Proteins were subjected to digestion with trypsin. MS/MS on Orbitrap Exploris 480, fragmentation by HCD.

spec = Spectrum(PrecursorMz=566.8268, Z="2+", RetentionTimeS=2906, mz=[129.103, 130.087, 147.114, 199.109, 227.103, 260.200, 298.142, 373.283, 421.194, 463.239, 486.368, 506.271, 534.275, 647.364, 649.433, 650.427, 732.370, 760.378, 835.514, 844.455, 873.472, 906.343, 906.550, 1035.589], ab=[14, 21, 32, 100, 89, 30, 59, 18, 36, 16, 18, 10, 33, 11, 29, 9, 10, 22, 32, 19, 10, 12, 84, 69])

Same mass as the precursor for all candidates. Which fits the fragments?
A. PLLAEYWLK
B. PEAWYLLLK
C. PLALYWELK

It is B, PEAWYLLLK. b and y ions matched in the spectrum: 3 for A, 11 for B and 3 for C.

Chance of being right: 99%
Fragment matches: 147.11 -> y1 | 260.20 -> y2 | 373.28 -> y3 | 486.37 -> y4 | 649.43 -> y5 | 835.51 -> y6 | 906.55 -> y7 | 1035.59 -> y8 | 227.10 -> b2 | 298.14 -> b3 | 760.38 -> b6 | 129.10 -> y1-H2O | 130.09 -> y1-NH3 | 199.11 -> a2 | 463.24 -> internal WYL | 534.28 -> internal AWYL